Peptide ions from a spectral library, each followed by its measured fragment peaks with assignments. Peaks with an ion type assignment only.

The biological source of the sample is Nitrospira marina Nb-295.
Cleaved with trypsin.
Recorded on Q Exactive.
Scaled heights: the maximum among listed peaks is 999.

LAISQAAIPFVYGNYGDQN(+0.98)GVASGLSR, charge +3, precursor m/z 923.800
[
mz:175.12 int:132 (y_1)
mz:185.13 int:147 (b_2)
mz:217.13 int:306 (internal-PF-CO)
mz:245.13 int:626 (internal-PF)
mz:256.16 int:85 (internal-AAI)
mz:262.15 int:110 (y_2)
mz:287.13 int:158 (internal-SQA)
mz:335.13 int:113 (internal-YGN)
mz:344.20 int:438 (internal-PFV)
mz:358.17 int:251 (internal-SQAA)
mz:432.25 int:120 (y_4)
mz:519.29 int:556 (y_5)
mz:566.33 int:88 (b_6-H2O)
mz:584.34 int:354 (b_6)
mz:590.32 int:683 (y_6)
mz:637.36 int:335 (b_7-H2O)
mz:655.37 int:607 (b_7)
mz:746.41 int:842 (y_8)
mz:768.46 int:286 (b_8)
mz:861.44 int:707 (y_9)
mz:972.48 int:113 (y_10-NH3)
mz:989.50 int:477 (y_10)
mz:1104.51 int:305 (y_11)
mz:1161.55 int:999 (y_12)
mz:1495.69 int:519 (y_15)
mz:1641.71 int:138 (y_16-NH3)
mz:1658.73 int:300 (y_16)
]
Match probability: 99%

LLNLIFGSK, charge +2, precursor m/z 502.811
[
mz:199.18 int:999 (a_2)
mz:200.14 int:228 (internal-LN-CO)
mz:216.13 int:40 (y_2-H2O)
mz:227.17 int:309 (b_2)
mz:228.13 int:365 (internal-LN)
mz:233.16 int:30 (internal-IF-CO)
mz:234.14 int:84 (y_2)
mz:261.16 int:44 (internal-IF)
mz:273.15 int:39 (y_3-H2O)
mz:291.16 int:309 (y_3)
mz:313.22 int:38 (a_3)
mz:341.22 int:426 (b_3)
mz:405.21 int:31 (internal-IFGS)
mz:420.22 int:35 (y_4-H2O)
mz:438.23 int:553 (y_4)
mz:533.31 int:44 (y_5-H2O)
mz:551.31 int:416 (y_5)
mz:664.40 int:148 (y_6)
mz:761.42 int:87 (y_7-NH3)
mz:778.44 int:703 (y_7)
mz:891.52 int:147 (y_8)
]
Match probability: 99%

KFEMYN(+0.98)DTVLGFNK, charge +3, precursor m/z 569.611
[
mz:173.13 int:999 (internal-TV-CO)
mz:201.12 int:318 (internal-TV)
mz:244.13 int:216 (y_2-NH3)
mz:261.16 int:470 (y_2)
mz:277.12 int:75 (internal-FE)
mz:387.20 int:128 (b_3-H2O)
mz:405.21 int:163 (b_3)
mz:408.16 int:50 (internal-FEM)
mz:408.22 int:178 (y_3)
mz:465.18 int:56 (b_7++)
mz:465.25 int:725 (y_4)
mz:536.25 int:132 (b_4)
mz:578.33 int:830 (y_5)
mz:677.40 int:200 (y_6)
mz:699.32 int:203 (b_5)
mz:778.44 int:63 (y_7)
mz:814.35 int:52 (b_6)
mz:929.38 int:149 (b_7)
mz:1012.41 int:174 (b_8-H2O)
mz:1030.43 int:183 (b_8)
mz:1129.49 int:53 (b_9)
]
Match probability: 99%

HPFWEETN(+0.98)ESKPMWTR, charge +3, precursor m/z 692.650
[
mz:159.09 int:107 (Imm-W)
mz:175.12 int:205 (y_1)
mz:198.12 int:29 (internal-SK-H2O)
mz:216.13 int:200 (internal-SK)
mz:217.08 int:31 (internal-TN(+0.98))
mz:217.13 int:157 (internal-PF-CO)
mz:229.10 int:32 (internal-PM)
mz:235.12 int:489 (b_2)
mz:245.13 int:86 (internal-PF)
mz:276.17 int:26 (y_2)
mz:364.18 int:334 (b_3-H2O)
mz:445.17 int:36 (internal-WEE)
mz:462.24 int:110 (y_3)
mz:517.75 int:32 (y_8++)
mz:560.25 int:39 (internal-PFWE)
mz:593.28 int:78 (y_4)
mz:686.64 int:29 (p-H2O+++)
mz:686.98 int:40 (p-H2O+++ 13C)
mz:690.34 int:999 (y_5)
mz:808.33 int:31 (b_6-H2O)
mz:818.43 int:36 (y_6)
mz:826.35 int:37 (b_6)
mz:847.87 int:40 (y_13++)
mz:905.47 int:141 (y_7)
mz:1034.52 int:40 (y_8)
mz:1149.53 int:33 (y_9)
mz:1150.54 int:37 (y_9 13C)
mz:1153.46 int:105 (b_9-H2O)
mz:1379.62 int:41 (y_11)
mz:1508.68 int:34 (y_12)
]
Match probability: 99%

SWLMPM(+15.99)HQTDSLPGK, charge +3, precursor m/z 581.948
[
mz:159.09 int:185 (Imm-W)
mz:186.12 int:90 (y_2-H2O)
mz:204.14 int:202 (y_2)
mz:246.12 int:932 (a_2)
mz:274.12 int:901 (b_2)
mz:283.18 int:83 (y_3-H2O)
mz:301.19 int:999 (y_3)
mz:387.20 int:157 (b_3)
mz:613.80 int:217 (y_11++)
mz:717.38 int:90 (y_7)
mz:845.43 int:88 (y_8)
mz:982.50 int:116 (y_9)
]
Match probability: 98%